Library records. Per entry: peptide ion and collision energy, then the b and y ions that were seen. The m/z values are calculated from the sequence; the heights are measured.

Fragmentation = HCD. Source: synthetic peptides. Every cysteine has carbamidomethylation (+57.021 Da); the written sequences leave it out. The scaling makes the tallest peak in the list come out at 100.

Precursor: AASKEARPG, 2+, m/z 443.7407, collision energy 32
  143.081 15 <b(2)>
  173.092 17 <y(2)>
  230.114 8 <b(3)>
  329.193 15 <y(3)>
  372.704 41 <y(7)^2>
  400.230 41 <y(4)>
  408.222 27 <y(8)^2>
  529.273 100 <y(5)>
  657.368 19 <y(6)>
  714.389 8 <b(7)>
  744.400 56 <y(7)>
  815.437 7 <y(8)>

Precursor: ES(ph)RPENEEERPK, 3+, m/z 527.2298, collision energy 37
  147.113 21 <y(1)>
  244.166 16 <y(2)>
  400.267 29 <y(3)>
  529.309 100 <y(4)>
  564.270 18 <y(9)^2>
  658.352 81 <y(5)>
  787.394 36 <y(6)>
  901.437 13 <y(7)>
  1127.533 20 <y(9)>

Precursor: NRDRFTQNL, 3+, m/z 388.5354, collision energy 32
  132.102 33 <y(1)>
  271.151 16 <b(2)>
  271.643 53 <b(4)^2>
  345.178 10 <b(5)^2>
  386.178 17 <b(3)>
  395.701 60 <b(6)^2>
  459.731 86 <b(7)^2>
  516.752 100 <b(8)^2>

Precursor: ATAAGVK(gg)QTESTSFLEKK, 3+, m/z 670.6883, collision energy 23
  147.113 2 <y(1)>
  173.092 22 <b(2)>
  244.129 7 <b(3)>
  275.208 6 <y(2)>
  315.166 13 <b(4)>
  372.188 3 <b(5)>
  404.250 2 <y(3)>
  426.745 1 <y(7)^2>
  470.261 4 <y(8)^2>
  471.256 6 <b(6)>
  517.334 3 <y(4)>
  534.782 1 <y(9)^2>
  536.275 1 <b(10)^2>
  579.791 1 <b(11)^2>
  585.306 4 <y(10)^2>
  649.335 7 <y(11)^2>
  713.394 2 <b(7)>
  747.365 1 <b(14)^2>
  751.435 5 <y(6)>
  770.404 27 <y(12)^2>
  819.938 14 <y(13)^2>
  841.453 2 <b(8)>
  848.449 91 <y(14)^2>
  852.483 4 <y(7)>
  868.429 2 <b(16)^2>
  883.968 63 <y(15)^2>
  919.486 100 <y(16)^2>
  939.515 10 <y(8)>
  970.010 4 <y(17)^2>
  1068.557 2 <y(9)>
  1169.605 3 <y(10)>
  1297.663 2 <y(11)>

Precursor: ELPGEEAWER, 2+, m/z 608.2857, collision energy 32
  175.119 8 <y(1)>
  243.134 6 <b(2)>
  304.162 4 <y(2)>
  487.222 100 <y(8)^2>
  490.241 6 <y(3)>
  543.764 1 <y(9)^2>
  561.278 13 <y(4)>
  690.321 15 <y(5)>
  819.363 13 <y(6)>
  876.385 39 <y(7)>
  973.437 40 <y(8)>